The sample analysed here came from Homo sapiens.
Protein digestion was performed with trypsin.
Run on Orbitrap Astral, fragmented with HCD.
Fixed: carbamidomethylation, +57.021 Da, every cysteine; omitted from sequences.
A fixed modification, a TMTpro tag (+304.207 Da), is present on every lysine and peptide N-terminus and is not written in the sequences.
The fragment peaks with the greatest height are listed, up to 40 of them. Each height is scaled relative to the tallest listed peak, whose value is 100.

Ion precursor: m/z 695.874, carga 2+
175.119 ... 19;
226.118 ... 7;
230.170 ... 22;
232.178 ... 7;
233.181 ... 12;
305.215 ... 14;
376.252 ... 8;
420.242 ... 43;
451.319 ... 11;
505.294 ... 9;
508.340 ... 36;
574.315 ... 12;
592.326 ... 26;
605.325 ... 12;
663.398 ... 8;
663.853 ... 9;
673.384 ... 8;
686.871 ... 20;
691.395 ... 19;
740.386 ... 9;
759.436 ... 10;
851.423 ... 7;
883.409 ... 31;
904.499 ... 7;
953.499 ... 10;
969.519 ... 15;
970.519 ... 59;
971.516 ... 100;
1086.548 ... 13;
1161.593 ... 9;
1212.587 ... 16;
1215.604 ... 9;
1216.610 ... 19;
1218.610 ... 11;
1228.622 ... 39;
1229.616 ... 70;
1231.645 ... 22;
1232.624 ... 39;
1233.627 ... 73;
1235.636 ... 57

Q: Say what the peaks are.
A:
451.319 → y1 +K
508.340 → y2 +G
971.516 → y6
420.242 → b1 +D
605.325 → b3 +AN
883.409 → b5 +YD
953.499 → y6-H2O
686.871 → parent-H2O²⁺
305.215 → intact tag

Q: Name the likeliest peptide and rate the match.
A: DANYDGK
Confidence in the match: 85%
Could also be: none of these (15%)

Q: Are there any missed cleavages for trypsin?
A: There are none.

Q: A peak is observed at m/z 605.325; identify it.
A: m/z 605.325 is identified as b3, representing the first 3 residues (DAN), charge 1+.

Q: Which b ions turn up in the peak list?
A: b1, b3 and b5.

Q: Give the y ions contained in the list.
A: y1, y2 and y6.